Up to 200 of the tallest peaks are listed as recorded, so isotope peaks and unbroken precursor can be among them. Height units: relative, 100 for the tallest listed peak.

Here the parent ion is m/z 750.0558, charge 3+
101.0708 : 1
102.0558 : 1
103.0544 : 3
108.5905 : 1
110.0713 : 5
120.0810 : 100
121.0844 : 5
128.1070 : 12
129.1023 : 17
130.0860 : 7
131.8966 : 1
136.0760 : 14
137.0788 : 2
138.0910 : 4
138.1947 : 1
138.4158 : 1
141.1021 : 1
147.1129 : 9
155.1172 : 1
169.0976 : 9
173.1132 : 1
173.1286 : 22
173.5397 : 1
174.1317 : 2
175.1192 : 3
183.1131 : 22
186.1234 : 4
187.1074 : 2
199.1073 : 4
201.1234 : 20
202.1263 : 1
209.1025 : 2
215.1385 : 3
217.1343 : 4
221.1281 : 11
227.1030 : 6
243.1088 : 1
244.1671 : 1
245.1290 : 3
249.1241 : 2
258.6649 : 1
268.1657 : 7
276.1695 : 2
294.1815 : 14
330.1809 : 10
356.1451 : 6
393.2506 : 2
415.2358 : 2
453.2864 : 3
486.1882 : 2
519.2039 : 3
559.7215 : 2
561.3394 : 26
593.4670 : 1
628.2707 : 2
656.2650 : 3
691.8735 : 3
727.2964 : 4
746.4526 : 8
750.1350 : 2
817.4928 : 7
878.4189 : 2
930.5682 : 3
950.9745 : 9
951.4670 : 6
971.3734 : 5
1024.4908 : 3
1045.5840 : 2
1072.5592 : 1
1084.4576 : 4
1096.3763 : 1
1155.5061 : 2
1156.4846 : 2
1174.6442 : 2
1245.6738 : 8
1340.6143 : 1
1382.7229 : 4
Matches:
1) VTFPEEYHAEDLAGKPAVFK - 90%
Mods: none | Elemental formula: C105H154N24O31 | Calculated mass: 2247.1212 Da | Precursor mass error: +10.8 ppm | Matched intensity: 83% | Bond coverage: 13 of 19 | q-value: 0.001 | Source protein: Trigger factor (tig, P80698) | Position in protein: 217-236 | Observed mass: 2247.146 Da | Peptide ends: one end was not made by the enzyme | Order not shown by the fragments: V1-T2, P4-Y7, G14-K15, P16-A17
Peaks accounted for:
imm. E: 102.0558
imm. H: 110.0713
imm. F: 120.0810
imm. F 13C: 121.0844
y1-H2O: 129.1023
y1-NH3: 130.0860
imm. Y: 136.0760
imm. Y 13C: 137.0788
PA-CO internal: 141.1021
y1: 147.1129
PA internal: 169.0976
a2: 173.1286
a2 13C: 174.1317
b2-H2O: 183.1131
GK internal: 186.1234
PE-CO internal: 199.1073
b2: 201.1234
b2 13C: 202.1263
HA internal: 209.1025
FP-CO internal: 217.1343
TF-CO internal: 221.1281
PE internal: 227.1030
FP internal: 245.1290
TF internal: 249.1241
PAV internal: 268.1657
y2-H2O: 276.1695
y2: 294.1815
b3-H2O: 330.1809
PEE internal: 356.1451
y3: 393.2506
PAVF internal: 415.2358
PEEY internal: 519.2039
y5: 561.3394
PEEYH internal: 656.2650
y13++: 691.8735
y7: 746.4526
y8: 817.4928
y9: 930.5682
y17++: 950.9745
y18++: 1024.4908
y10: 1045.5840
y11: 1174.6442
y12: 1245.6738
y13: 1382.7229

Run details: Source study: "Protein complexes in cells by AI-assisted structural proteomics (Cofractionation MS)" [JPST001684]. Sample: Bacillus subtilis subsp. subtilis str. 168. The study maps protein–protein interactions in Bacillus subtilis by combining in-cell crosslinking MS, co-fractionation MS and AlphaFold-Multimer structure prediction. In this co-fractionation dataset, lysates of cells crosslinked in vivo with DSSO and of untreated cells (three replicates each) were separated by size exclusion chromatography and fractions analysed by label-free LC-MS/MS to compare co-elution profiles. The sample: strain: 168. The digest was prepared with trypsin. Instrument: Q Exactive.